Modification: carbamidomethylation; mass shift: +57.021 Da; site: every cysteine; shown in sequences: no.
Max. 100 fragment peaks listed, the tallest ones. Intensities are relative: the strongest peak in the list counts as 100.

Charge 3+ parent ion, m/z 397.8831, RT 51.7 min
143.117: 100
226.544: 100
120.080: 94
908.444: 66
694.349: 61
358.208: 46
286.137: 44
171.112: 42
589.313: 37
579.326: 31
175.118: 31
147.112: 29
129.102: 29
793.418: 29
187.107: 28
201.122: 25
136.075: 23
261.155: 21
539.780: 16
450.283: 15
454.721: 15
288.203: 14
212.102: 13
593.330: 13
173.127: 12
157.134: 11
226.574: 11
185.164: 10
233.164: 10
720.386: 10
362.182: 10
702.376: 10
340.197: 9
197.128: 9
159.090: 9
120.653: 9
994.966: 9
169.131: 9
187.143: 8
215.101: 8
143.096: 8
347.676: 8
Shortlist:
1. LGLDVDEFRK | confident, 99%
PTMs: none
Calculated monoisotopic mass: 1190.6295 Da
Mass error: -1.7 ppm
Matched intensity: 56%
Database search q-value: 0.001
Peaks accounted for:
mz,ion
120.080,imm F
129.102,y1-H2O
143.117,a2
147.112,y1
171.112,b2
187.107,internal DV-CO
215.101,internal DV
286.137,internal GLD
347.676,y5(2+)
450.283,y3
454.721,y7(2+)
539.780,y9(2+)
579.326,y4
694.349,y5
793.418,y6
908.444,y7

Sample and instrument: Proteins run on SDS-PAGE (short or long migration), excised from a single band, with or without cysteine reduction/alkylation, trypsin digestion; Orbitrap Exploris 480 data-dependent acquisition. Experimental condition: material: tomb wall material. The enzyme used for digestion was trypsin. The mass spectrometer was Orbitrap Exploris 480.